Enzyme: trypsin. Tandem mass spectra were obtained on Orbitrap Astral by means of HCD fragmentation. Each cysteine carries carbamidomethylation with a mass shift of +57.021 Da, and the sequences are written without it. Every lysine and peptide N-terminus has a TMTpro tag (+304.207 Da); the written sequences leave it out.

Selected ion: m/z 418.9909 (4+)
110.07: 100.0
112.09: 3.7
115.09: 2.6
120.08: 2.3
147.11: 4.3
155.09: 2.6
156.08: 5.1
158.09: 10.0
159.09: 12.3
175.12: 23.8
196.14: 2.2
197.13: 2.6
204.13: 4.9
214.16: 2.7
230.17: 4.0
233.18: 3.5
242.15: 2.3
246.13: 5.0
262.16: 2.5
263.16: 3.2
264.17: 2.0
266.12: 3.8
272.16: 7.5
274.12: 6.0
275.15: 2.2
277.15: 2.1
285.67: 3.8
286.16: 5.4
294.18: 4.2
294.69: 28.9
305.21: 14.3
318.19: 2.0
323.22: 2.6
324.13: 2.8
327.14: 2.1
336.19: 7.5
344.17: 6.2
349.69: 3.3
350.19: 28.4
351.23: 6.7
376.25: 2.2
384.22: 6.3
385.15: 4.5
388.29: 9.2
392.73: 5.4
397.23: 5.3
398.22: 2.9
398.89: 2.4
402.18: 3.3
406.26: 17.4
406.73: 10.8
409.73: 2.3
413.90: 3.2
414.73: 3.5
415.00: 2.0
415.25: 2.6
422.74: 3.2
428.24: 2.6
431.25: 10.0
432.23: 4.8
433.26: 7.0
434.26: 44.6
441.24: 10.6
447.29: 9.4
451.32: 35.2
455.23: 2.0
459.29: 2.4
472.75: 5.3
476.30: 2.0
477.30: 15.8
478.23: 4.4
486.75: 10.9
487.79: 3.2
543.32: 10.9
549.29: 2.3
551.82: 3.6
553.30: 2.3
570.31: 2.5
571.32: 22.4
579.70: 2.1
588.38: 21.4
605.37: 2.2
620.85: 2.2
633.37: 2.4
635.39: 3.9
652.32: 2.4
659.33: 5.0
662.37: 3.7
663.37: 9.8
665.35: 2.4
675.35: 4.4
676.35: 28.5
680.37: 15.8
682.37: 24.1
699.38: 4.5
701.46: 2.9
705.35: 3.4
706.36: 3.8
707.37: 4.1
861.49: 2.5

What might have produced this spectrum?
* EHQICIHK | 0.99

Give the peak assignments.
451.32 y1+; 588.38 y2+; 294.69 y2++; 701.46 y3+; 351.23 y3++; 861.49 y4+; 431.25 y4++; 487.79 y5++; 551.82 y6++; 413.90 y7+++; 434.26 b1+; 571.32 b2+; 286.16 b2++; 699.38 b3+; 350.19 b3++; 406.73 b4++; 486.75 b5++; 422.74 y4-NH3++; 553.30 b2-H2O+; 277.15 b2-H2O++; 478.23 b5-NH3++; 406.26 a1+; 543.32 a2+; 414.73 p-NH3++++; 214.16 internal QI-CO; 242.15 internal QI; 246.13 internal IC-CO; 266.12 internal HQ; 274.12 internal IC; 402.18 internal QIC; 110.07 imm. H; 305.21 intact tag

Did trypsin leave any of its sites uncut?
None present.

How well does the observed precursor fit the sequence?
The m/z calculates to 418.9917, so the error is -1.8 ppm.